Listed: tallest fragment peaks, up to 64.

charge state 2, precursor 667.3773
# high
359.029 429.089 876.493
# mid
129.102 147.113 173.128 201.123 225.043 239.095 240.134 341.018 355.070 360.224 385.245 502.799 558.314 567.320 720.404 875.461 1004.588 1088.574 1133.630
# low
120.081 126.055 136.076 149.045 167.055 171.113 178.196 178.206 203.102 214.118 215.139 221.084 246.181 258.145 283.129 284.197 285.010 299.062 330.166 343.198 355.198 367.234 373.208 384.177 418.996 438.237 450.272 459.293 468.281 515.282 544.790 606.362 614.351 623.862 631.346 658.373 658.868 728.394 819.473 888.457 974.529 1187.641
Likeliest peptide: SIEKGVNFVNVK (99%)
Modified residues: none | Elemental formula: C60H100N16O18 | Theoretical neutral mass: 1332.7402 Da | Intensity explained: 56% | Measured neutral mass: 1332.740 Da | Order not shown by the fragments: none
Fragment ions:
876.493 y8
173.128 a2
240.134 int(EK-H2O)
129.102 y1-H2O
567.320 y10²⁺
201.123 b2
502.799 y9²⁺
1133.630 y10
1004.588 y9
720.404 y6
558.314 y10-H2O²⁺
360.224 y3
1088.574 b10
147.113 y1
875.461 b8
246.181 y2
330.166 b3
658.868 precursor-NH3²⁺
819.473 y7
974.529 b9
658.373 precursor-H2O²⁺
258.145 int(EK)
1187.641 b11
606.362 y5
728.394 b7
459.293 y4
343.198 y3-NH3
614.351 b6
515.282 b5
623.862 y11²⁺
438.237 b8²⁺
544.790 b10²⁺
214.118 int(VN)
120.081 immonium F

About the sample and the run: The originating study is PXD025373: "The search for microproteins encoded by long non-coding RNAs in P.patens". Taxonomy: Physcomitrium patens. Recorded for this sample: material: gametophore; extract: endogenous peptides. Protease treatment was omitted before the peptides were measured. Acquired on Q Exactive HF with HCD.